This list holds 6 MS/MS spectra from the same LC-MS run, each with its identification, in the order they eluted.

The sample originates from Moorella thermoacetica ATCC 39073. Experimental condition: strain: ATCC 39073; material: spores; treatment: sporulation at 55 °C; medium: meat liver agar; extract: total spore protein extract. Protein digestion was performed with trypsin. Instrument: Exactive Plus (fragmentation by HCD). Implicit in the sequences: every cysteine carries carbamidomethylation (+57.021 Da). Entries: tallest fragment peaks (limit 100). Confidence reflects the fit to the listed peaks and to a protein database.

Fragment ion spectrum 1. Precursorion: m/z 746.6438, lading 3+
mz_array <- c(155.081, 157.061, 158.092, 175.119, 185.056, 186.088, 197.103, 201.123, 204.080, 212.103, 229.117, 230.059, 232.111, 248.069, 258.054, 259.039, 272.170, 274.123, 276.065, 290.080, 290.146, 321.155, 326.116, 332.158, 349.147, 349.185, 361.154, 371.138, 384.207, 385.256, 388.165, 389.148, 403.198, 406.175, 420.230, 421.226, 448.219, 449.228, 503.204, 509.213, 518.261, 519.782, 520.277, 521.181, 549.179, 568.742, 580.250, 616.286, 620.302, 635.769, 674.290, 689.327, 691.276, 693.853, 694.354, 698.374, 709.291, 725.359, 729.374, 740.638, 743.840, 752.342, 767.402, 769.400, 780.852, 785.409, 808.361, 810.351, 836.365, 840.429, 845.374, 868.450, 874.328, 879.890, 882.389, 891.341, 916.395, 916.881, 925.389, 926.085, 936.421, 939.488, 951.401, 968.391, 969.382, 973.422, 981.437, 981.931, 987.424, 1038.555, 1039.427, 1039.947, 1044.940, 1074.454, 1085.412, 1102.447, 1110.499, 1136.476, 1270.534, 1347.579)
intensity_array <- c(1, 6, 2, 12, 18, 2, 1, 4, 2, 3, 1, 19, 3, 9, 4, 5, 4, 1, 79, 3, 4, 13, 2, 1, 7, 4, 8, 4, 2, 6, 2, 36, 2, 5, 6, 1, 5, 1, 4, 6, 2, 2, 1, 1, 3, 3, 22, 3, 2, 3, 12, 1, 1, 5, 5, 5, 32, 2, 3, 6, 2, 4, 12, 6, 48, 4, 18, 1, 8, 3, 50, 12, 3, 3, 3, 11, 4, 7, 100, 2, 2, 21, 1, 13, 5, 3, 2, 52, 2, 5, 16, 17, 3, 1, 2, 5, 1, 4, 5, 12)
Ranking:
1) CDLCEGRPGGPACVEACSSR: very strong
Bonds covered: 15 of 19
Order taken from the database: C1-D2, P8-G10
Marked peaks:
925.39 y17^2
276.07 b2
981.93 y18^2
845.37 y16^2
780.85 y15^2
389.15 b3
709.29 y6
580.25 y5
808.36 y7
1039.43 y9
968.39 y8
674.29 y13^2
1347.58 y13
175.12 y1
891.34 b7
248.07 a2
836.37 y16-H2O^2
361.15 a3
916.88 y17-NH3^2
509.21 y4
740.64 parent-H2O^3
1102.45 b10
1270.53 b12
752.34 y14^2
349.19 y3
201.12 internal-DL-CO
503.20 internal-CEGR
371.14 b3-H2O
258.05 b2-H2O
1136.48 y10
290.08 internal-CE
973.42 y18-NH3^2
549.18 b4
212.10 internal-PGG
635.77 b12^2
568.74 y10^2
1085.41 b10-NH3
158.09 y1-NH3
332.16 y3-NH3
229.12 internal-DL
155.08 internal-PG
521.18 a4
691.28 y6-H2O
274.12 internal-LC

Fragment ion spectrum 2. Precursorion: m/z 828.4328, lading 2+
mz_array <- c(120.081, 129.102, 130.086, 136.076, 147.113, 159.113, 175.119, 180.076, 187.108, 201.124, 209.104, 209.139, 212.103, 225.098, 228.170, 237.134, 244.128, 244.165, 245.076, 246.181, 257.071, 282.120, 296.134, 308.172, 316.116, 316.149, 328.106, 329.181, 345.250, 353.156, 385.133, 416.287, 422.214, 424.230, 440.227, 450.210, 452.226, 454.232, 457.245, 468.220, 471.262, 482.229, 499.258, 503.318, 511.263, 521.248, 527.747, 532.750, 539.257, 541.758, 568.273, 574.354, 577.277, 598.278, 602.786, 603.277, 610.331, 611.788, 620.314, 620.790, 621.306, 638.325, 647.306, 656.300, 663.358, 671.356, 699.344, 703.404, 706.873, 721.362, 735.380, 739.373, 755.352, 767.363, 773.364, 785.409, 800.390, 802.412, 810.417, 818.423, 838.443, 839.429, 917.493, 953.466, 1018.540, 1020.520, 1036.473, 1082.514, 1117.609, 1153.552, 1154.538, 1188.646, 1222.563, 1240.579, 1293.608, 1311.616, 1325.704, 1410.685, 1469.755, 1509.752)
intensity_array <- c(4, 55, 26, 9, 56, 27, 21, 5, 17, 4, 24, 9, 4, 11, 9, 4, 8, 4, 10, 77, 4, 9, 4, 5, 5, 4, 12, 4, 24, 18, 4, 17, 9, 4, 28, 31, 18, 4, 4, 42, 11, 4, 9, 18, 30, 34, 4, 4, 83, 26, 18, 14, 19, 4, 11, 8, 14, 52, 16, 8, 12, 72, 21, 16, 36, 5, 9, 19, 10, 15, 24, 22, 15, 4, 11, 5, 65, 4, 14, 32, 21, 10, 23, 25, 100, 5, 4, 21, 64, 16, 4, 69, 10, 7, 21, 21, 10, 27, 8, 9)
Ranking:
1) SVGSHAVTVDEASAVVK: very strong
Bonds covered: 15 of 16
Order taken from the database: S1-V2
Marked peaks:
1018.54 y10
539.26 b6
246.18 y2
638.33 b7
1188.65 y12
1117.61 y11
147.11 y1
129.10 y1-H2O
611.79 b13-H2O^2
468.22 b5
663.36 y13^2
521.25 b6-H2O
818.42 y8
450.21 b5-H2O
511.26 a6
440.23 a5
159.11 a2
1410.69 b15
541.76 b11^2
130.09 y1-NH3
953.47 b10
345.25 y3
209.10 internal-HA
735.38 y15^2
917.49 y9
739.37 b8
1082.51 b11
1311.62 b14
647.31 b14-H2O^2
838.44 b9
1293.61 b14-H2O
703.40 y7
577.28 b12^2
503.32 y5
353.16 internal-GSHA
568.27 b12-H2O^2
187.11 b2
416.29 y4
620.31 b7-H2O
1153.55 b12
721.36 b8-H2O
574.35 y6
610.33 a7
225.10 internal-SH
245.08 internal-DE
1325.70 y13
1222.56 b13-H2O
706.87 y14^2
282.12 internal-GSH
228.17 y2-H2O
1509.75 b16
620.79 b13^2
1469.76 y15
244.13 b3
1240.58 b13
316.12 internal-DEA
308.17 internal-HAV
329.18 internal-ASAV
296.13 internal-SHA
532.75 b11-H2O^2
201.12 internal-VT
316.15 internal-TVD

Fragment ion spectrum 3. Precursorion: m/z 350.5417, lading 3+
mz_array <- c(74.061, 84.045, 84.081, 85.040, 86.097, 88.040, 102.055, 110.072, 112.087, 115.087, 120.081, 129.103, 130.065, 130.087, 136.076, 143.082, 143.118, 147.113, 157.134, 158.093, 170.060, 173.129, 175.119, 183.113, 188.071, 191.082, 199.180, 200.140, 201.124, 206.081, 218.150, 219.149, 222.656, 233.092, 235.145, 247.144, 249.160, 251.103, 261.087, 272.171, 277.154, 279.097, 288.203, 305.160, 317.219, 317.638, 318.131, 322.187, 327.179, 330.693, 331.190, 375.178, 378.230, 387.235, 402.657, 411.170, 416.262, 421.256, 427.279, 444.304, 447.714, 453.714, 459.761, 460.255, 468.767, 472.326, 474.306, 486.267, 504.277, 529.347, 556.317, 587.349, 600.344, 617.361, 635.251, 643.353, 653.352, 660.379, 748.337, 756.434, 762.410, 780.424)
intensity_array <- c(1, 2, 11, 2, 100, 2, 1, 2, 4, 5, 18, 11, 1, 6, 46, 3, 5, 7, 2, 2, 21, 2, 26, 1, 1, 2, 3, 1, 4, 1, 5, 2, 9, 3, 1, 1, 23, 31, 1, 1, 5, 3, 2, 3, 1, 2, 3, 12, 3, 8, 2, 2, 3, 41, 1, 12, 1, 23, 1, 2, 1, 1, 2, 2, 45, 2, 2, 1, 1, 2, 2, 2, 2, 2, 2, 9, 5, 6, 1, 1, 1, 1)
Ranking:
1) IYLSEIRR: very strong
Bonds covered: 5 of 7
Order taken from the database: S4-E5, I6-R7
Marked peaks:
86.10 immonium L/I
136.08 immonium Y
468.77 y7^2
387.24 y6^2
175.12 y1
249.16 a2
643.35 y5-NH3
222.66 y3^2
330.69 y5^2
660.38 y5
277.15 b2
112.09 immonium R-NH3
201.12 internal-LS
378.23 y6-H2O^2
556.32 y4-NH3
84.05 immonium E-H2O
158.09 y1-NH3
173.13 internal-LS-CO
459.76 y7-H2O^2
444.30 y3
460.26 y7-NH3^2
427.28 y3-NH3
756.43 y6-NH3
183.11 internal-LS-H2O
486.27 internal-SEIR
102.06 immonium E

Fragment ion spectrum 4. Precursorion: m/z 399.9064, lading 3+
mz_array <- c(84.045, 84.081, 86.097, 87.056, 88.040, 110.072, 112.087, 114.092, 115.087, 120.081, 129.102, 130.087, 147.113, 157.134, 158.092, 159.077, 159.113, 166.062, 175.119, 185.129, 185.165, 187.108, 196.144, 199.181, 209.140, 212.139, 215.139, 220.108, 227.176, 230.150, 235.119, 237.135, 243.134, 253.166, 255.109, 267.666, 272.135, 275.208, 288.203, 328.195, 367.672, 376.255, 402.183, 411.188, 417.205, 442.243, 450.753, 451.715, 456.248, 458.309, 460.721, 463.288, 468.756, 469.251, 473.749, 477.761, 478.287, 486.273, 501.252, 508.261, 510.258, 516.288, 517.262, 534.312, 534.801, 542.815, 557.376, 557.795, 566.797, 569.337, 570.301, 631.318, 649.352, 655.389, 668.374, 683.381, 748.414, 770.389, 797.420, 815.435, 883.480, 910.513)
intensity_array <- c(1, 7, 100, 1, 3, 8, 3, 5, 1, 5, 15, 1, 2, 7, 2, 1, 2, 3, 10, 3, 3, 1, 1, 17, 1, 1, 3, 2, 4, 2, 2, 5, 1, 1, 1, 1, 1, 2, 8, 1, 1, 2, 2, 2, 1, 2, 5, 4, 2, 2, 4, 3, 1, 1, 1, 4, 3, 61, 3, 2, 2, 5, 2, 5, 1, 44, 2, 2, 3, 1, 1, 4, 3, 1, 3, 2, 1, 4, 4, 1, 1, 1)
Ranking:
1) ILAIRDNLNR: very strong
Bonds covered: 6 of 9
Order taken from the database: I4-R5, N7-N9
Marked peaks:
86.10 immonium L/I
486.27 y8^2
542.82 y9^2
199.18 a2
175.12 y1
157.13 internal-LA-CO
516.29 y4
450.75 y7^2
227.18 b2
477.76 y8-NH3^2
631.32 y5
770.39 y6-NH3
185.13 internal-LA
88.04 immonium D
112.09 immonium R-NH3
158.09 y1-NH3
442.24 y7-NH3^2
272.14 y2-NH3
883.48 y7-NH3
87.06 immonium N

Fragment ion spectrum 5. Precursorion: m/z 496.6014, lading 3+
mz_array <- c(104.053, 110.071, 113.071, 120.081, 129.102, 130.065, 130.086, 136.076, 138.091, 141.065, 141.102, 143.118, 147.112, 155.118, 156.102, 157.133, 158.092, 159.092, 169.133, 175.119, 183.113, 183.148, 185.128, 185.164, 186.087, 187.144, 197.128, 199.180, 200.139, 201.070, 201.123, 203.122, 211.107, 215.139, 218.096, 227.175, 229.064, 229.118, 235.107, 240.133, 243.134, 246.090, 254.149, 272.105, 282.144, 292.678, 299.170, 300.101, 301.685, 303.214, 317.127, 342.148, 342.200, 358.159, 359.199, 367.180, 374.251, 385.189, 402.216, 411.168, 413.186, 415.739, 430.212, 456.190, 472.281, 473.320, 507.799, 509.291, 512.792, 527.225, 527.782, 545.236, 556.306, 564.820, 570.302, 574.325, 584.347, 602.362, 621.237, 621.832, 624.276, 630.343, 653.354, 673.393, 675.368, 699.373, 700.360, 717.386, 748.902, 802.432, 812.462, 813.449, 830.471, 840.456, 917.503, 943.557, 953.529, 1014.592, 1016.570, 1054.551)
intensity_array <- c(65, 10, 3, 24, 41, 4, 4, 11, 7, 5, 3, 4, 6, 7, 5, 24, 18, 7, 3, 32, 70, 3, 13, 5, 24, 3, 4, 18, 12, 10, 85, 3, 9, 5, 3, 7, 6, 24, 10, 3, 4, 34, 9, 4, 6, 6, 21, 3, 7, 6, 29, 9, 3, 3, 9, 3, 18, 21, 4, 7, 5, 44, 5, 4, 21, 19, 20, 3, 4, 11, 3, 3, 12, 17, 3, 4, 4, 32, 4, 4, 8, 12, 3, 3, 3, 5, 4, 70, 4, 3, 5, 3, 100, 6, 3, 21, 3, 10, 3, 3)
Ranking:
1) EVMNAILDEVAKR: very strong
Bonds covered: 11 of 12
Order taken from the database: E1-V2
Marked peaks:
830.47 y7
201.12 a2
717.39 y6
104.05 immonium M
415.74 y7^2
246.09 internal-MN
175.12 y1
602.36 y5
317.13 internal-MNA
157.13 internal-AI-CO
186.09 internal-NA
229.12 b2
943.56 y8
472.28 y8^2
299.17 internal-NAI
507.80 y9^2
473.32 y4
374.25 y3
158.09 y1-NH3
199.18 internal-IL-CO
564.82 y10^2
185.13 internal-AI
630.34 y11^2
200.14 internal-AK
556.31 y10-NH3^2
527.23 b5-H2O
1014.59 y9
211.11 b2-H2O
359.20 y6^2
342.15 b3-H2O
301.69 y5^2
227.18 internal-IL
292.68 y5-H2O^2
303.21 y2
812.46 y7-H2O
699.37 y6-H2O
430.21 internal-MNAI
621.83 y11-NH3^2
456.19 b4-H2O
700.36 y6-NH3
584.35 y5-H2O
813.45 y7-NH3
358.16 internal-LDE
342.20 internal-ILD
218.10 internal-MN-CO
545.24 b5

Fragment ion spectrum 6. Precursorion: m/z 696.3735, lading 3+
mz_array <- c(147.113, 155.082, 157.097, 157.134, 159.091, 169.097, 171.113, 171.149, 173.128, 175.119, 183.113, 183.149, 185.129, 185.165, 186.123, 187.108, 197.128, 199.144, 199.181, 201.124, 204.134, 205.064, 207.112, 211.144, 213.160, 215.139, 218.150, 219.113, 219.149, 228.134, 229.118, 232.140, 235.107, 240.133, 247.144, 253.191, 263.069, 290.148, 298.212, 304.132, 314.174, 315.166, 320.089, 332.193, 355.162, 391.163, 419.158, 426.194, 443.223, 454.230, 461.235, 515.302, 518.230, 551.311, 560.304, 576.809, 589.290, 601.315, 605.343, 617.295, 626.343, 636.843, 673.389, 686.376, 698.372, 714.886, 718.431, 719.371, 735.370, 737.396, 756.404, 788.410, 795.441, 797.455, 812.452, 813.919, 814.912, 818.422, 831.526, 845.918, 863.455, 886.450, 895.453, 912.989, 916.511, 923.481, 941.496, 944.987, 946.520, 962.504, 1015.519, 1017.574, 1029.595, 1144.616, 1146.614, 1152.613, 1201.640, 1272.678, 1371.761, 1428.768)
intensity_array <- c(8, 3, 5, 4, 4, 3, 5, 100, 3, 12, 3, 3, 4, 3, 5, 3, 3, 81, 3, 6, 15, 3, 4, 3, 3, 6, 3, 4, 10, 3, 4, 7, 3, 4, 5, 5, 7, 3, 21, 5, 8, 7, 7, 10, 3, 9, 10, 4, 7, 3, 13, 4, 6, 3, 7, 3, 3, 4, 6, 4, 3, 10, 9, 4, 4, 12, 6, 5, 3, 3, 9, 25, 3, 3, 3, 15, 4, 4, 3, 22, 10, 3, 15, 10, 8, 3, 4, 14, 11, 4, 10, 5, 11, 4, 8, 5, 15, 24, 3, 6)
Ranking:
1) VVVVDM(ox)GVAGDLKDLVEQGK: very strong
Bonds covered: 17 of 19
Order taken from the database: D5-M6
Marked peaks:
171.15 a2
199.14 b2
788.41 y7
1272.68 y12
845.92 y16^2
298.21 b3
1201.64 y11
813.92 y16-CH4SO^2
895.45 y17^2
204.13 y2
944.99 y18^2
461.24 y4
714.89 y14^2
1029.60 y9
419.16 internal-VDM(ox)G
332.19 y3
863.46 y17-CH4SO^2
912.99 y18-CH4SO^2
636.84 y12^2
673.39 y6
147.11 y1
916.51 y8
263.07 internal-DM(ox)
320.09 internal-DM(ox)G
560.30 y5
443.22 y4-H2O
315.17 y3-NH3
201.12 internal-DL-CO
1428.77 y14
171.11 internal-VA
304.13 internal-M(ox)GV
157.10 internal-GV
186.12 y2-H2O
515.30 y9^2
229.12 internal-DL
686.38 y13^2
1144.62 y10
185.17 internal-LV-CO
228.13 internal-GVA
205.06 internal-M(ox)G
187.11 y2-NH3
886.45 y17-H2O^2
213.16 internal-LV